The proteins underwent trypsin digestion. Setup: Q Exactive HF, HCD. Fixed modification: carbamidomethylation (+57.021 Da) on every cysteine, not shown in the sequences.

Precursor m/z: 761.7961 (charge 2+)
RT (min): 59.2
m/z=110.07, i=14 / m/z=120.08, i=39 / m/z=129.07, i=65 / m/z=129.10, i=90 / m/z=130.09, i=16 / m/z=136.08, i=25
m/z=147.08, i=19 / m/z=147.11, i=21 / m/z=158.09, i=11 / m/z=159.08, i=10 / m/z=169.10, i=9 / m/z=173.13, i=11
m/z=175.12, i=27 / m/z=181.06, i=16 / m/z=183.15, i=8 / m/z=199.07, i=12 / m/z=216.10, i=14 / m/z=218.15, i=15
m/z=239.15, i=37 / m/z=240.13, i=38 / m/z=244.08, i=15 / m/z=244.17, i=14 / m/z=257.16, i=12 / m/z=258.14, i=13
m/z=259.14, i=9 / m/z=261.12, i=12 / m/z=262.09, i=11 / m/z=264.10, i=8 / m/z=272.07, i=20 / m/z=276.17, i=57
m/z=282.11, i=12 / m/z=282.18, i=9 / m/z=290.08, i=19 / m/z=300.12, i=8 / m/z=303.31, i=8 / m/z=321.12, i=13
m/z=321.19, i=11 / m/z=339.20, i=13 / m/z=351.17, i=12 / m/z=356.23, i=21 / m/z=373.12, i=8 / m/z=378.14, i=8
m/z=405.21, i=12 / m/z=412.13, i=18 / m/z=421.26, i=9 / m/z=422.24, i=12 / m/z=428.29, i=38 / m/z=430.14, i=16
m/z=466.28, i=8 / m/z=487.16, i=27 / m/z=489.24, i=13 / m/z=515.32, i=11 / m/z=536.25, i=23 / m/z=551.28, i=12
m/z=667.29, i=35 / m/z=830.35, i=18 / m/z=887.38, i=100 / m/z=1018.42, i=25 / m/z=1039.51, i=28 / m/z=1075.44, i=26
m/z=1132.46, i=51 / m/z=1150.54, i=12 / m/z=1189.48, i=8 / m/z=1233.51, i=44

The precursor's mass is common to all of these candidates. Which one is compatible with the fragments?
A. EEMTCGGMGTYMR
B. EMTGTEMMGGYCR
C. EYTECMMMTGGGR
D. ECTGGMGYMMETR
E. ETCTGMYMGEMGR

Option D: ECTGGMGYMMETR. Matching b and y ions: 1 for A, 1 for B, 1 for C, 12 for D and 2 for E.

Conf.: confident
Identified fragments: [(175.12, "y1 +R"), (276.17, "y2 +T"), (405.21, "y3 +E"), (536.25, "y4 +M"), (667.29, "y5 +M"), (830.35, "y6 +Y"), (887.38, "y7 +G"), (1018.42, "y8 +M"), (1075.44, "y9 +G"), (1132.46, "y10 +G"), (1233.51, "y11 +T"), (290.08, "b2 +EC"), (158.09, "y1-NH3"), (259.14, "y2-NH3"), (272.07, "b2-H2O"), (373.12, "b3-H2O"), (430.14, "b4-H2O"), (487.16, "b5-H2O"), (262.09, "a2"), (159.08, "int. TG"), (216.10, "int. TGG"), (136.08, "imm(Y)")]